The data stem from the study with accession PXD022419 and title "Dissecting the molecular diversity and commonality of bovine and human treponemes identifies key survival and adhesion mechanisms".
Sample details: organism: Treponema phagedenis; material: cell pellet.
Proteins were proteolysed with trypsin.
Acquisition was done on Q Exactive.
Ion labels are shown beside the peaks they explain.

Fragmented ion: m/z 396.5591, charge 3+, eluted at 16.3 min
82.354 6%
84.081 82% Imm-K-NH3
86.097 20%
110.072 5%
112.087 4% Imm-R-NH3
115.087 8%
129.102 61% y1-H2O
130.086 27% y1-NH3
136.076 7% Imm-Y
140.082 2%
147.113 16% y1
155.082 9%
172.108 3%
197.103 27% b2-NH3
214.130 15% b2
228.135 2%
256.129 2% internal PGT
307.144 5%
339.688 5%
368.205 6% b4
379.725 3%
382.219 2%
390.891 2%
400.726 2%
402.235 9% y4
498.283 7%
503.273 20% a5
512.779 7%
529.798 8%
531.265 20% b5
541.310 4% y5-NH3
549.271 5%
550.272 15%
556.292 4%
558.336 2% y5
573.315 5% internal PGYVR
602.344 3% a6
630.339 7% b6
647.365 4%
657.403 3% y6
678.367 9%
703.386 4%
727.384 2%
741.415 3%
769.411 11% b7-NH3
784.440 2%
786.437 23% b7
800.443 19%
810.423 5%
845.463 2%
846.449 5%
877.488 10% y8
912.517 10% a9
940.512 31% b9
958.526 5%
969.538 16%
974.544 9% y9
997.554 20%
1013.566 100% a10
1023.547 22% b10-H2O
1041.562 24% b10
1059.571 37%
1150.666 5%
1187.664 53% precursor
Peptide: GRPGYVRPGTK - 99%
Modified residues: none
Molecular formula: C52H86N18O14
Monoisotopic mass: 1186.6571 Da
Precursor mass error: -1.4 ppm
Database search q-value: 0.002
Source protein: DUF2259 domain-containing protein (FUT82_07340, A0A0B7GSA4)
Location: 172-182
Neutral mass: 1186.655 Da
Specificity: one end was not made by the enzyme
Stretches of unproven order: G1-R2, P8-G9